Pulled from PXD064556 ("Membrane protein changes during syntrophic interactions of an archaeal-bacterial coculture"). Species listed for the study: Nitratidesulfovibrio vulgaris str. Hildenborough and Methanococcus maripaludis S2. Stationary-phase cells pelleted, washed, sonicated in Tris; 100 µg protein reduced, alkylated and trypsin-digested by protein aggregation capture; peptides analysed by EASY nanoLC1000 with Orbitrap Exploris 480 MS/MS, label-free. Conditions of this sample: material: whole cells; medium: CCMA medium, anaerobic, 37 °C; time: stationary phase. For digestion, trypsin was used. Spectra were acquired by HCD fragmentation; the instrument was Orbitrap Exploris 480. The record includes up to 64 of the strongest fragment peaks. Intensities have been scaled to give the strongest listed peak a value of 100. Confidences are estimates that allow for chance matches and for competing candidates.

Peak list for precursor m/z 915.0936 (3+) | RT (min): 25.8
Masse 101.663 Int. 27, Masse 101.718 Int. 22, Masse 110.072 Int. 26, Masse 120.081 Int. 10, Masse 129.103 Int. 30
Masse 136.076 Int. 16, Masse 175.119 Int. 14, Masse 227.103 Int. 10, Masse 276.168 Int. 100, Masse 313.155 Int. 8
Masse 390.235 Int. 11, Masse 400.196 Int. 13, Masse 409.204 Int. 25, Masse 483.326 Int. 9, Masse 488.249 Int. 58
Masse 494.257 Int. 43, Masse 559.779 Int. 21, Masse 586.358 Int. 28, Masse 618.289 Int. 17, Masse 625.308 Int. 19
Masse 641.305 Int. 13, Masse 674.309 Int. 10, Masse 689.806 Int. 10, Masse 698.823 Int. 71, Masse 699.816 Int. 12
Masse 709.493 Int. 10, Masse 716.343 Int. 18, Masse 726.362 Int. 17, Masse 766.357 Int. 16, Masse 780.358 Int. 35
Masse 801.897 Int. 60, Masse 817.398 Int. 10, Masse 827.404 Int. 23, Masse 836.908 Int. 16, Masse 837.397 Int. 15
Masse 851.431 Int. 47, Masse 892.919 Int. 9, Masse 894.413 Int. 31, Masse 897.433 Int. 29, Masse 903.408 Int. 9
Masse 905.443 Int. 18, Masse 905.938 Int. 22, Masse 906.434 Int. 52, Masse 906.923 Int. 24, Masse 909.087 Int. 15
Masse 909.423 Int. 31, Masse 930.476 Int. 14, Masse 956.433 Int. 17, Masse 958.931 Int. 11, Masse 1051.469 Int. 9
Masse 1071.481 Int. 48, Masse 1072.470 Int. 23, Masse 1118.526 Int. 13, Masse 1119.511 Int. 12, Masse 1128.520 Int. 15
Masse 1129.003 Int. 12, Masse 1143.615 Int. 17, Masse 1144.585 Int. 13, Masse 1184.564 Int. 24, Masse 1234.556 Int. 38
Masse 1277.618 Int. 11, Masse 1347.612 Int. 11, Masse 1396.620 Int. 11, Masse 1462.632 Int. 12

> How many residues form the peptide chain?
Length: 23 residues.

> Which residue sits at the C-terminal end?
R = arginine.

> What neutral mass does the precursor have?
First m/z − 1.00728, then × 3: 2742.259 Da.

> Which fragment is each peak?
110.072 immonium H, 136.076 immonium Y, 175.119 y1, 276.168 y2, 313.155 y5 2+, 400.196 b7-H2O 2+, 409.204 b7 2+, 488.249 y4, 494.257 b9 2+, 559.779 b10 2+, 625.308 y5, 641.305 b11 2+, 674.309 y11 2+, 689.806 b12-H2O 2+, 698.823 b12 2+, 716.343 b6, 726.362 y6, 780.358 b13 2+, 817.398 b7, 827.404 y7, 836.908 b14 2+, 894.413 b15 2+, 909.087 p-H2O 3+, 909.423 p-NH3 3+, 930.476 b8, 956.433 y8, 958.931 b16 2+, 1051.469 b18-NH3 2+, 1071.481 y9, 1118.526 b10, 1119.511 b19-H2O 2+, 1128.520 b19 2+, 1184.564 y10, 1234.556 b21 2+, 1347.612 y11, 1396.620 b12, 1462.632 y12

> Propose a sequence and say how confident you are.
SRYTAHTLGMYDYLDETTHPDTR (99%)

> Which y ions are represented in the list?
y1, y2, y4, y5, y6, y7, y8, y9, y10, y11 and y12.

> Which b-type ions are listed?
b6, b7, b8, b9, b10, b11, b12, b13, b14, b15, b16, b19 and b21.

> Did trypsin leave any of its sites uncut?
After R2; 1 in total.

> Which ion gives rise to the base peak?
The ion y2 accounts for m/z 276.168: the last 2 residues (TR), charge 1+.